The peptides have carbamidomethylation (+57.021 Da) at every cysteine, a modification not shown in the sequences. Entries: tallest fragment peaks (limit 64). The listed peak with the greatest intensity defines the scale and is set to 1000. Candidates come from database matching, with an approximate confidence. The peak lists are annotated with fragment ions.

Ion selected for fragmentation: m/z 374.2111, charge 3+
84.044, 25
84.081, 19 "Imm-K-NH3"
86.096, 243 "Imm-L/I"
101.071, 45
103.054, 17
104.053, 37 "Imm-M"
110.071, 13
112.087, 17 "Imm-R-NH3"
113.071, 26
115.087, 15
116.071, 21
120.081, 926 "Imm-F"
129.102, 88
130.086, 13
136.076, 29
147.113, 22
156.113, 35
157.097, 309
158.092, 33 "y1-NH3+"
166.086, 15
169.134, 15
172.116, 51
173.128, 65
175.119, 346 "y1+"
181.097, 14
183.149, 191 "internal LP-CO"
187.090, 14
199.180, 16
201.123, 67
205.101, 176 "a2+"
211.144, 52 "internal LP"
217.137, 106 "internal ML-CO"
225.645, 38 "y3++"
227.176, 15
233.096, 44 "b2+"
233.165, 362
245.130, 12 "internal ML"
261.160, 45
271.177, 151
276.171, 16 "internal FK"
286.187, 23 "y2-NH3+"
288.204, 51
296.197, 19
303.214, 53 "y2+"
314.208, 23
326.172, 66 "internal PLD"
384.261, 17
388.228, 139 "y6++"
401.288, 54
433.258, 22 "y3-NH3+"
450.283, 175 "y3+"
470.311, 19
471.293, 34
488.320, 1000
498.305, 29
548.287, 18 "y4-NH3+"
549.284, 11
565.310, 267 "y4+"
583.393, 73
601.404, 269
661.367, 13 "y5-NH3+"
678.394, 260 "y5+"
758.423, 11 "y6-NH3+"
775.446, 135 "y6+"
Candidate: TMLPLDFKR
Probability correct: 0.99
Alternative assignments: none
Calculated monoisotopic mass: 1119.6111 Da; Error: +0.4 ppm; Matched intensity: 53%; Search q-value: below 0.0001; From protein: 40S ribosomal protein S7 (RPS7, A0A125YZ19); Species: Toxoplasma gondii; Neutral mass: 1119.611 Da; Residues whose order the peaks leave open: T1-M2

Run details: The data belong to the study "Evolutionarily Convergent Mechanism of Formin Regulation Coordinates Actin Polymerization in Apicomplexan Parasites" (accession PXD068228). Sample from Toxoplasma gondii ME49. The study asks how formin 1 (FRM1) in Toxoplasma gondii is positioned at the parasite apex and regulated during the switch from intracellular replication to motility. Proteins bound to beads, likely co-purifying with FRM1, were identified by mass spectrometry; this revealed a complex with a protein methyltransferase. Sample conditions: strain: ME49; extract: in-gel tryptic digest. The digest was prepared with trypsin. Mass spectrometer: Orbitrap Eclipse.